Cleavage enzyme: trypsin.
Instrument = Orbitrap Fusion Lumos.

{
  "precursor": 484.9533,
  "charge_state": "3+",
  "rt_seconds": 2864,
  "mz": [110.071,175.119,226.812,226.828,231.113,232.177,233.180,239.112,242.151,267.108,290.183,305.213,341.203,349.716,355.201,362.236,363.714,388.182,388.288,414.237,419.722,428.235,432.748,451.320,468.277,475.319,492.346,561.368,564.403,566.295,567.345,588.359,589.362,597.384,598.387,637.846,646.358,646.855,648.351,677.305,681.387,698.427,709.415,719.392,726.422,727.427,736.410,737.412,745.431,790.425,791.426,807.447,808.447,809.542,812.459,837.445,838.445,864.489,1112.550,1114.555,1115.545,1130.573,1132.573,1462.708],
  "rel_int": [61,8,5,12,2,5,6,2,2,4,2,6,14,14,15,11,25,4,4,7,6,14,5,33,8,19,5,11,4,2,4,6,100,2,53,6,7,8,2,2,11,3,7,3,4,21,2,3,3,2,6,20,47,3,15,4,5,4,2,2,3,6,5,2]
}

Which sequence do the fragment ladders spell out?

Neutral mass 1451.838 Da (precursor m/z 484.9533, 3+).

y ladder (C-terminus first), start = water + proton (19.018):
y1 451.320: +432.302 = K(+304.21)
y2 598.387: +147.067 = F
y3 727.427: +129.040 = E
y4 864.489: +137.062 = H
Remaining mass between the last y ion and MH+: 588.36 = possibly Q + R, after taking off the terminal +304.21

From a start of one proton (1.007), the b ions read from the N-terminal end:
b1 362.236: +361.229 = G with the terminal +304.21
b2 475.319: +113.083 = L/I
b3 589.362: +114.043 = N
b4 726.422: +137.060 = H
From the final b ion to the full peptide (MH+, water subtracted): 708.41 = a stretch that the mass alone does not identify

Match: (tmtpro)-GLNHEFK(tmtpro), calculated mass 1451.838 Da. The ladders do not distinguish L from I.

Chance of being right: 99%
Peak annotations: 589.362 = b(3) | 110.071 = H immonium | 598.387 = y(2) | 451.320 = y(1) | 363.714 = b(4) 2+ | 727.427 = y(3) | 475.319 = b(2) | 355.201 = b(4)-NH3 2+ | 428.235 = b(5) 2+ | 561.368 = a(3) | 362.236 = b(1) | 709.415 = y(3)-H2O | 305.213 = tag ion | 419.722 = b(5)-NH3 2+ | 432.748 = y(4) 2+ | 726.422 = b(4) | 267.108 = int(HE) | 837.445 = b(5)-H2O | 864.489 = y(4) | 698.427 = a(4) | 239.112 = int(HE-CO)